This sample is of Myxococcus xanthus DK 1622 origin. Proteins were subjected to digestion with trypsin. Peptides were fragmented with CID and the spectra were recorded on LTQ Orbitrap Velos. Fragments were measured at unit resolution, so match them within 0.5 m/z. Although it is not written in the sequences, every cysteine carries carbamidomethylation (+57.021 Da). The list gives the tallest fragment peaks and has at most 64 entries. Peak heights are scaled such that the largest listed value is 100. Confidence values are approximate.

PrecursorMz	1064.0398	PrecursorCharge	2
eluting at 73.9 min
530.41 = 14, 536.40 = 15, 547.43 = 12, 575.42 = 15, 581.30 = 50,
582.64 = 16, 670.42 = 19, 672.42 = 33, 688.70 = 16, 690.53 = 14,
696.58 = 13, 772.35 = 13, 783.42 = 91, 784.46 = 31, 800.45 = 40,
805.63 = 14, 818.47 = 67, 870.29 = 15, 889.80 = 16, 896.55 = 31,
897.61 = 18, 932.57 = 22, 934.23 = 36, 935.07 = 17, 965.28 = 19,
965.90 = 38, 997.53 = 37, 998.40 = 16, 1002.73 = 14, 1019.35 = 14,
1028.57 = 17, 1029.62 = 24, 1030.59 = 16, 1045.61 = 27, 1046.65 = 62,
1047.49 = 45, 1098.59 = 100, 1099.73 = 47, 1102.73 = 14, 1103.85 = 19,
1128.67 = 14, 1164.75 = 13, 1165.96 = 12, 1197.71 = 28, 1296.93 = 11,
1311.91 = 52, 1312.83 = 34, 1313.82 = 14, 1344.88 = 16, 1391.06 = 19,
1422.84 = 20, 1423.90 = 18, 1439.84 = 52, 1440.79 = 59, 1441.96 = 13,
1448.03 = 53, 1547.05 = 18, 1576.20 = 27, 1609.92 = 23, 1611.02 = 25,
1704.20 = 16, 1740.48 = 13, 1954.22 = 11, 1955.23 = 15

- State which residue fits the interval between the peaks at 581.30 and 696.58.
  The gap comes to 115.28. The residue that fits is aspartate (D), residue mass 115.03.

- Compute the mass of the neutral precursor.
  Result 2126.065 Da; calc: (m/z − 1.00728) × 2.

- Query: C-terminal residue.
  Arginine [R].

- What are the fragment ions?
  y9 = 1098.59 | y6 = 783.42 | y12 = 1439.84 | y11 = 1311.91 | y4 = 581.30 | y9 isotope = 1099.73 | y8 = 997.53 | y17^2 = 934.23 | y11 isotope = 1312.83 | y6 isotope = 784.46 | y7 = 896.55 | y10 = 1197.71 | y14 isotope = 1611.02 | b10 = 1029.62 | y14 = 1609.92 | y12-17 = 1422.84 | b7-18 = 670.42 | y12-17 isotope = 1423.90 | y7 isotope = 897.61 | b10 isotope = 1030.59 | y8 isotope = 998.40 | b13 = 1344.88 | y15^2 = 870.29 | b6 = 575.42 | y14^2 = 805.63 | y5 = 696.58 | a6 = 547.43

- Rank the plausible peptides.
  1. FIGAEGIQNVTTLSDYKDR [secure]

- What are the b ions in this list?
  b6, b10 and b13.